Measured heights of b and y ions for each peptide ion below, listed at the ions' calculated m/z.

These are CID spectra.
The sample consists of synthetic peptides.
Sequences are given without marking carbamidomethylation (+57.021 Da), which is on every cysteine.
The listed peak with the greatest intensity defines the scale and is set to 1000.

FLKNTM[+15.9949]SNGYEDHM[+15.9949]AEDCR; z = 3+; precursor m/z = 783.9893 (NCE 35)
261.160:17 = b2
335.150:845 = y2
389.255:34 = b3
450.177:52 = y3
467.679:103 = y7^2
503.298:86 = b4
505.242:34 = b9^2
525.192:69 = y8^2
579.219:52 = y4
586.774:34 = b10^2
604.345:17 = b5
650.256:155 = y5
651.295:69 = b11^2
671.245:52 = y10^2
699.756:69 = y11^2
708.809:17 = b12^2
751.381:138 = b6
756.778:500 = y12^2
777.338:69 = b13^2
797.292:86 = y6
800.294:52 = y13^2
838.413:34 = b7
850.856:69 = b14^2
924.335:138 = y15^2
934.351:69 = y7
950.896:155 = b16^2
952.456:34 = b8
981.357:431 = y16^2
1008.409:1000 = b17^2
1009.477:845 = b9
1045.404:138 = y17^2
1049.378:34 = y8
1088.424:17 = b18^2
1172.541:17 = b10
1178.420:34 = y9
1301.583:34 = b11
1416.610:34 = b12

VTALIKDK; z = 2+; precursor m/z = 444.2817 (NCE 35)
147.113:40 = y1
201.123:240 = b2
262.140:70 = y2
272.160:60 = b3
308.705:20 = y5^2
344.224:280 = y6^2
371.229:10 = b7^2
385.245:130 = b4
390.235:150 = y3
394.747:390 = y7^2
498.329:50 = b5
503.319:390 = y4
616.403:300 = y5
626.424:10 = b6
687.440:1000 = y6
741.451:140 = b7
788.488:190 = y7

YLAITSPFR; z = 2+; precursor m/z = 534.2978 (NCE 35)
277.155:420 = b2
348.192:320 = b3
396.224:10 = y7^2
419.240:110 = y3
461.276:300 = b4
506.272:300 = y4
562.324:130 = b5
607.320:750 = y5
649.356:50 = b6
720.404:320 = y6
791.441:1000 = y7
904.525:10 = y8